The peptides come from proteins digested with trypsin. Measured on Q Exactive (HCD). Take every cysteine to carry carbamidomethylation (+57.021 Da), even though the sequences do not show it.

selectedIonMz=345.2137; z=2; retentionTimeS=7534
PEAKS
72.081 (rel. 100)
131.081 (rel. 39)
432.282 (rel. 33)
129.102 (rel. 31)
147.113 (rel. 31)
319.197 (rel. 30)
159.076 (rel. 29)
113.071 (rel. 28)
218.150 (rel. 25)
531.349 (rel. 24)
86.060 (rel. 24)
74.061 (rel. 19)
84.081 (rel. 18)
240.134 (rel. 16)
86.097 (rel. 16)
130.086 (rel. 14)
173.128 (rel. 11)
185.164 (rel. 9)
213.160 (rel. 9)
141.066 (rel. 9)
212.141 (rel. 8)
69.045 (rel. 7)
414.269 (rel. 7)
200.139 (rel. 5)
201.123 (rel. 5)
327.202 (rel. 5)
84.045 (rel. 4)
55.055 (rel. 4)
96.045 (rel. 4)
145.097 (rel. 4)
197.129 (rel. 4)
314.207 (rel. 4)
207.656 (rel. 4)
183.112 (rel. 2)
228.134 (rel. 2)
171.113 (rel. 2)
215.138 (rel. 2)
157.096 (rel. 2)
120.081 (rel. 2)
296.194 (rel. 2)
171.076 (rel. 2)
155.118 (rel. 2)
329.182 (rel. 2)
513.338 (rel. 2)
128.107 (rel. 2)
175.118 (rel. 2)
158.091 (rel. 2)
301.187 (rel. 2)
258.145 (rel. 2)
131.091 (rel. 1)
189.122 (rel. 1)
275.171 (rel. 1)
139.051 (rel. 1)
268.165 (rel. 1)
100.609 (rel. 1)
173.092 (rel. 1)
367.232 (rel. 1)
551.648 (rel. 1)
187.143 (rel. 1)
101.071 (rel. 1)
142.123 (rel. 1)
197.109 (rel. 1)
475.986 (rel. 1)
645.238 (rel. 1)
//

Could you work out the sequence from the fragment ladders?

The neutral mass calculated from the precursor m/z 345.2137 and charge 2+ is 688.413 Da.

y ladder, read from the C-terminal end, beginning with water plus a proton (19.018):
y1 147.113: +128.095 = K
y2 218.150: +71.037 = A
y3 319.197: +101.047 = T
y4 432.282: +113.085 = L/I
y5 531.349: +99.067 = V
MH+ - last y ion: 158.07 = a gap (could be A + S, or G + T, in either order)

Beginning at a proton (1.007), read the b ions from the N-terminus:
b2 159.076: +158.069 = a gap (could be A + S, or G + T, in either order)
b3 258.145: +99.069 = V

Putting the steps together: [158.069 Da]VLTAK. This is not a full sequence. L stands for leucine or isoleucine, which have the same mass.

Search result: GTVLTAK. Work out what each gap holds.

158.069: GT, 158.069 by calculation
The whole peptide comes to 688.412 Da, against 688.413 measured.

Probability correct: 99%
What each peak is:
- 72.081: immonium V
- 74.061: immonium T
- 84.081: immonium K-NH3
- 86.097: immonium L/I
- 129.102: y1-H2O+
- 130.086: y1-NH3+
- 131.081: a2+
- 131.091: y1-NH3+ isotope
- 141.066: b2-H2O+
- 145.097: internal-TA-CO
- 147.113: y1+
- 159.076: b2+
- 173.092: internal-TA
- 185.164: internal-VL-CO
- 187.143: internal-LT-CO
- 197.129: internal-LT-H2O
- 200.139: y2-H2O+
- 201.123: y2-NH3+
- 213.160: internal-VL
- 215.138: internal-LT
- 218.150: y2+
- 240.134: b3-H2O+
- 258.145: b3+
- 296.194: internal-TVL-H2O
- 301.187: y3-H2O+
- 314.207: internal-TVL
- 319.197: y3+
- 414.269: y4-H2O+
- 432.282: y4+
- 513.338: y5-H2O+
- 531.349: y5+